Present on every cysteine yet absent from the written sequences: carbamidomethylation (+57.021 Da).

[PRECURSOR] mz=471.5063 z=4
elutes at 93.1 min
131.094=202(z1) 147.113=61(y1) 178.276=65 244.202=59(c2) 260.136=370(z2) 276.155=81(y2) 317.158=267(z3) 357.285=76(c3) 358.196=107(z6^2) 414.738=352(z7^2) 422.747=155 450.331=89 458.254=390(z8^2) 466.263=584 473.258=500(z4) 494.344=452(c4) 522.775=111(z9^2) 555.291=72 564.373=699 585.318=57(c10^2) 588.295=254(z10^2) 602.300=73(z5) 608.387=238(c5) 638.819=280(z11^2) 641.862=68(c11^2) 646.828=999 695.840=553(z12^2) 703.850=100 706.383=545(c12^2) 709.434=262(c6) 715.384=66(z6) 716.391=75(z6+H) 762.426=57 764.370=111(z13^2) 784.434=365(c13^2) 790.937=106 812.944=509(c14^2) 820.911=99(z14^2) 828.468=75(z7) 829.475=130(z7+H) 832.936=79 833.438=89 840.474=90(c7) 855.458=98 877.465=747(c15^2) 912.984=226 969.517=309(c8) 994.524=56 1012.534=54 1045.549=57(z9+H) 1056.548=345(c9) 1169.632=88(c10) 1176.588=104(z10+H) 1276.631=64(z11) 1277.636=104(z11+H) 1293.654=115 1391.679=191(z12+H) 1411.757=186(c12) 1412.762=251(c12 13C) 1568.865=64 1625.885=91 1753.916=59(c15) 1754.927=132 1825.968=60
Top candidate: IILHNTMESLLERGEK
P(correct): 99%
Other contenders: n/a
Theoretical neutral mass: 1881.9982 Da | Error: -1.1 ppm | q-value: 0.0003 | From protein: Synaptobrevin homolog YKT6 (Ykt6, Q9CQW1) | Species: Mus musculus | Order not fixed by the main ion series: none

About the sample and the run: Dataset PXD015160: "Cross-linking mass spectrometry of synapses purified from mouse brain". Source organism: Mus musculus. Recorded for this sample: material: hippocampal synaptosomes; treatment: DSSO cross-linking. Enzyme: trypsin. Recorded with ETD fragmentation (instrument: LTQ Orbitrap).